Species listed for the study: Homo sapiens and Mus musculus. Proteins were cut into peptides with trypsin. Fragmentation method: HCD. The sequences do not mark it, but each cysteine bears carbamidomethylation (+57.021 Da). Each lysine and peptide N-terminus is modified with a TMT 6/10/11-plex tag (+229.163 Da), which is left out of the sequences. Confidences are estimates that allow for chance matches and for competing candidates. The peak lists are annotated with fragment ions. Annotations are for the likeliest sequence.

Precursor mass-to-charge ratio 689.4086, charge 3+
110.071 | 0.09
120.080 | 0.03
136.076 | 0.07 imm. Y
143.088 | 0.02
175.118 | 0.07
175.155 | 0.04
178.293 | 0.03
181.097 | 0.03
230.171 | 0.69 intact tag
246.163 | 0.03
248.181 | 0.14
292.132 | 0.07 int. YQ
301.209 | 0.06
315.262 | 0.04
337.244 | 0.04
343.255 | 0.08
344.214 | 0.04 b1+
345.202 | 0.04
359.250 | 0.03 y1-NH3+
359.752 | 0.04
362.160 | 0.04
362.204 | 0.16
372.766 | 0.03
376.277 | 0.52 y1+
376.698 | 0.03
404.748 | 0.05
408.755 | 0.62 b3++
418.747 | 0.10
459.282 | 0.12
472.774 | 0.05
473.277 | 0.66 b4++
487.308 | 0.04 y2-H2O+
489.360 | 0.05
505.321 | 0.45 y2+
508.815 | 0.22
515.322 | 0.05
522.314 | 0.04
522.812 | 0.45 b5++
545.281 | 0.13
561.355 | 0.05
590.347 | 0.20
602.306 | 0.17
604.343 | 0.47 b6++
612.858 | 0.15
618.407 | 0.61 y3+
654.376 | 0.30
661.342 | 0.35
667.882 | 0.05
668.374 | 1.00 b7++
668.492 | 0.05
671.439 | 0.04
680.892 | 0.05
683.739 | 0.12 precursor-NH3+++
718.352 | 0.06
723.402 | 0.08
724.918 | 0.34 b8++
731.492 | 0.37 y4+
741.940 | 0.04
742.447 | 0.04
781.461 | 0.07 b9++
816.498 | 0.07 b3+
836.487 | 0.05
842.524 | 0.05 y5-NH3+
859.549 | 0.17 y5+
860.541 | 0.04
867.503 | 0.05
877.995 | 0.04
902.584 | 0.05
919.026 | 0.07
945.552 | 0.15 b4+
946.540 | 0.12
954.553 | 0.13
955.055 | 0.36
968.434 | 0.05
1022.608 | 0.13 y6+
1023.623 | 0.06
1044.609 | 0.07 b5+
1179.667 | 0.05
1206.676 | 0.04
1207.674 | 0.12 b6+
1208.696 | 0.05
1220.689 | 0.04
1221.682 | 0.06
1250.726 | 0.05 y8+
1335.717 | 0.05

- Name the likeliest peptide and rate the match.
  NKDEVYQILEK
Estimated probability: 0.99

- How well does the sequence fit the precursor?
  Theoretical m/z = 689.4082, thus error = +0.6 ppm.

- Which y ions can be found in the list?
  y1, y2, y3, y4, y5, y6 and y8.